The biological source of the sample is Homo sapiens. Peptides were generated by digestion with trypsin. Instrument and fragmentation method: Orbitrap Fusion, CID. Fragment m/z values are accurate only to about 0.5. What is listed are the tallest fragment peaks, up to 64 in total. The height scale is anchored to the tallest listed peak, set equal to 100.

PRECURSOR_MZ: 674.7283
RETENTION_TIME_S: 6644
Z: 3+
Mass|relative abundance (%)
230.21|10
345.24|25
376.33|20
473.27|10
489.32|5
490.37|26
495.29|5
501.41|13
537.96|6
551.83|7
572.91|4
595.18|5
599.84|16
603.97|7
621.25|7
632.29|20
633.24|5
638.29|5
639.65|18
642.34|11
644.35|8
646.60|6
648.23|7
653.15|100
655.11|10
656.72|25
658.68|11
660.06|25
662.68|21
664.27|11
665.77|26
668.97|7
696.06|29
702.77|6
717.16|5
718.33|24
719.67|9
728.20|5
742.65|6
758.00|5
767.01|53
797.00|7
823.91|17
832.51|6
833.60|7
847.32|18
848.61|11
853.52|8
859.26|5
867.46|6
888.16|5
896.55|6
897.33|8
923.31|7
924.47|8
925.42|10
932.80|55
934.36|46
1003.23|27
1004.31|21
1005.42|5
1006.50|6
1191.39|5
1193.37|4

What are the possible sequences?
(+229.16)-SLSDK(+229.16)LSDLDNK(+229.16)
ID confidence: 99%
Also possible: none found

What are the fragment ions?
ion	m/z
y1	376.33
y2-NH3	473.27
a3	489.32
y2	490.37
b5++	495.29
b6++	551.83
b4	632.29
b4 M+1	633.24
b8++	653.15
parent-H2O+++	668.97
y8++	696.06
y4	718.33
b10-H2O++	758.00
b10++	767.01
y10++	797.00
b11++	823.91
y5	833.60
y11++	853.52

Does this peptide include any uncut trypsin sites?
Yes, 1: after K5.

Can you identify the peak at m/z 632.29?
Ion: b4. m/z: 632.29. Corresponds to the first 4 residues (SLSD), charge 1+.

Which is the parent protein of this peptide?
Dystonin (DST, Q03001), residues 4747 to 4758.